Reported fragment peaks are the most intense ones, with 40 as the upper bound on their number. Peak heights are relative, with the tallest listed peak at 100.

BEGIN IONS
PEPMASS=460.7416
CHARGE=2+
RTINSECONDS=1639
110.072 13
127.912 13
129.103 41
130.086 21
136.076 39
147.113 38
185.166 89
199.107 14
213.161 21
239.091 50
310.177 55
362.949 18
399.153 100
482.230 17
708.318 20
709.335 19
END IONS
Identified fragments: 147.11 y1 +K; 310.18 y2 +Y; 482.23 y4 +GD; 708.32 y6 +PE; 213.16 b2 +VL; 129.10 y1-18; 130.09 y1-17; 185.17 a2; 399.15 int PEGD; 136.08 immonium Y
Top candidate: VLPEGDYK (confidence 99%)
Calculated monoisotopic mass: 919.4651 Da | Mass error: +3.9 ppm | Bond coverage: 4 of 7 | Protein: OmpA-like domain-containing protein (HMPREF9195_00885, A0AA87NSX2) | Location: 652-659 | Order not fixed by the main ion series: V1-L2, P3-E4, G5-D6

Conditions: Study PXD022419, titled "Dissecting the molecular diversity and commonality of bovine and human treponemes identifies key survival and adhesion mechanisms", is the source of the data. Cell pellets lysed in SDS/DTT with heating and sonication, FASP digestion with trypsin, desalted; nanoLC on a 50 cm C18 column with a 90 min gradient; Q Exactive data-dependent top-10 HCD. Recorded for this sample: material: cell pellet. Proteins were digested with trypsin. What were the spectra measured on? Q Exactive.